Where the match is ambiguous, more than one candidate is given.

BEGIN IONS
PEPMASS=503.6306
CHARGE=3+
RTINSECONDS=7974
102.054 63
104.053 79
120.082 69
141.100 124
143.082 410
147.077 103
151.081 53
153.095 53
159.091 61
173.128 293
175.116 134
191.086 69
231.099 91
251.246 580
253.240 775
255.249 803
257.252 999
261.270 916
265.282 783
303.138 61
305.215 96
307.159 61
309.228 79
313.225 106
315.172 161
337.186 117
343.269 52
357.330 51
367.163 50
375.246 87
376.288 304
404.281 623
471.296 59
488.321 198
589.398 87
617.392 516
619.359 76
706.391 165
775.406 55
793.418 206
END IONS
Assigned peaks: 175.116 = y(1); 488.321 = y(4); 619.359 = y(5); 706.391 = y(6); 793.418 = y(7); 404.281 = b(1); 617.392 = b(3); 471.296 = y(4)-NH3; 775.406 = y(7)-H2O; 376.288 = a(1); 589.398 = a(3); 104.053 = M immonium; 305.215 = cleaved tag
Proposed peptides:
1. (+304.21)-VVNVSSMLSLR (99%)
Formula: C59[13C]7H118N16[15N]2O19S
Monoisotopic mass: 1507.8717 Da
Cleavages seen: 7 of 10
Protein match: Carbonyl reductase (NADPH) (CHCR2, Q924V2)
Precursor neutral mass: 1507.870 Da
Order not fixed by the main ion series: V2-N3, L8-L10

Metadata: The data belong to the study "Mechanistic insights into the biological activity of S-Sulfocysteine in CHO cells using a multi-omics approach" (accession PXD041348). Sample organism: Cricetulus griseus. Recorded for this sample: run type: fraction series; strain: CHO-K1 GS; material: cells; extract: tryptic peptides, high pH reversed-phase fraction; fraction: fraction 4. The protease here was trypsin. Acquired on timsTOF Pro.